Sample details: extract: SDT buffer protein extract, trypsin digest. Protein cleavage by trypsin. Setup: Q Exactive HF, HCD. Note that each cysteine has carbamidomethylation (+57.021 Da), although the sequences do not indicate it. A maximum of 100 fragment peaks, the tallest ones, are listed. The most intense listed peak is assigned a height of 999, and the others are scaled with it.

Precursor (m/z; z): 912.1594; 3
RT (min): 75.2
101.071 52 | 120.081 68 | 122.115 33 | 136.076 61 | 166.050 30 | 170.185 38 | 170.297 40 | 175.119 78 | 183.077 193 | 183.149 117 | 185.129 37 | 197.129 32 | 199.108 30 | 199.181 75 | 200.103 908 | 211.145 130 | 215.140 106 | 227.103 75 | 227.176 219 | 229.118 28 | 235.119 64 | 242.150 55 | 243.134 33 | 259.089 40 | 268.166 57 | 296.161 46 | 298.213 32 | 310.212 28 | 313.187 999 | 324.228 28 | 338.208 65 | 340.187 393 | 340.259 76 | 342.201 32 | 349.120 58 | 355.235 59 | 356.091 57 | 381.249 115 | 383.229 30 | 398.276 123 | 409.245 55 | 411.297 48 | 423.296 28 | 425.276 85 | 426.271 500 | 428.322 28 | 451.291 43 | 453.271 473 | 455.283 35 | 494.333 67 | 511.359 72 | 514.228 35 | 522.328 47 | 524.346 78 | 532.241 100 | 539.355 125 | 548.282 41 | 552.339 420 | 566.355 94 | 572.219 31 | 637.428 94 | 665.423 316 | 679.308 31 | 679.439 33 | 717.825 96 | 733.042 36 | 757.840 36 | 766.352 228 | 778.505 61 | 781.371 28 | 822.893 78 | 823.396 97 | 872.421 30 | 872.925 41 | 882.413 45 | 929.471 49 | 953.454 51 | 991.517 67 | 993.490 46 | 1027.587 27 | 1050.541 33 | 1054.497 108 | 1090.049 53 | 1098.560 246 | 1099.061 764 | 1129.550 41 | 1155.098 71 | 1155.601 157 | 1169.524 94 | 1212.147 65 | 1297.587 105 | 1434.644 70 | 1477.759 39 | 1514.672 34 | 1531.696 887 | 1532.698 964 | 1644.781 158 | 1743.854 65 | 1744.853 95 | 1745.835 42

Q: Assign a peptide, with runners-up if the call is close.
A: AQLLLPLEIVLPHQDTATTTMCLR, 99%

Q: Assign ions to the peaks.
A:
imm Q: 101.07
y1: 175.12
b2-NH3: 183.08
internal LP-CO: 183.15
internal LL-CO: 199.18
b2: 200.10
internal LP: 211.15
internal LE-CO: 215.14
internal LL: 227.18
internal PH: 235.12
internal QL: 242.15
internal LE: 243.13
b3-NH3: 296.16
internal VLP: 310.21
b3: 313.19
internal LLP: 324.23
internal PLE: 340.19
internal LLL: 340.26
internal EIV: 342.20
internal QLL: 355.24
a4: 398.28
b4-NH3: 409.25
internal IVLP: 423.30
b4: 426.27
internal LPLE: 453.27
internal LEIV: 455.28
a5: 511.36
b5-NH3: 522.33
b5: 539.36
internal PLEIV: 552.34
internal PLEIVL: 665.42
y12++: 717.83
y13-NH3++: 757.84
y13++: 766.35
y6: 781.37
y14++: 822.89
y14++ isotope: 823.40
y15++: 872.42
y15++ isotope: 872.93
y7: 882.41
y8: 953.45
y17++: 993.49
y9: 1054.50
y19-NH3++: 1090.05
y19++: 1098.56
y20++: 1155.10
y20++ isotope: 1155.60
y10: 1169.52
y11: 1297.59
y12: 1434.64
y13-NH3: 1514.67
y13: 1531.70
y13 isotope: 1532.70
y14: 1644.78
y15: 1743.85
y15 isotope: 1744.85